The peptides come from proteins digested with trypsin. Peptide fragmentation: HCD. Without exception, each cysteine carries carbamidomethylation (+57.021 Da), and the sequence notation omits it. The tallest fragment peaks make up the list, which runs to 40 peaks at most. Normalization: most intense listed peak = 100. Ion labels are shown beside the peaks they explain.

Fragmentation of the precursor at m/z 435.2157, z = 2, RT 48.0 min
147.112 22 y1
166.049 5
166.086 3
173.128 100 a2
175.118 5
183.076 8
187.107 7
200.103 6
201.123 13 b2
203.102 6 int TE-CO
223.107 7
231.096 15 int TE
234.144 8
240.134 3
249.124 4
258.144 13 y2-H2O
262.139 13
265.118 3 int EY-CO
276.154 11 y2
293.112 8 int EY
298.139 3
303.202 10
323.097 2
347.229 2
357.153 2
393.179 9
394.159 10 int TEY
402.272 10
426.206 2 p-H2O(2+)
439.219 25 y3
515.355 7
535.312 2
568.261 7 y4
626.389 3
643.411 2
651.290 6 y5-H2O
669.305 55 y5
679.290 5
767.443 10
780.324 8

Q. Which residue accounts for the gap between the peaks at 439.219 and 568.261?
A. Peak-to-peak difference 129.042; matches glutamate (E), residue mass 129.043.

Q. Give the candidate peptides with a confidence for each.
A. SLTEYEK, probability 0.99

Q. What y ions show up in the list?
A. y1, y2, y3, y4 and y5.

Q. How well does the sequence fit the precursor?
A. Calc. m/z 435.2162, error -1.1 ppm.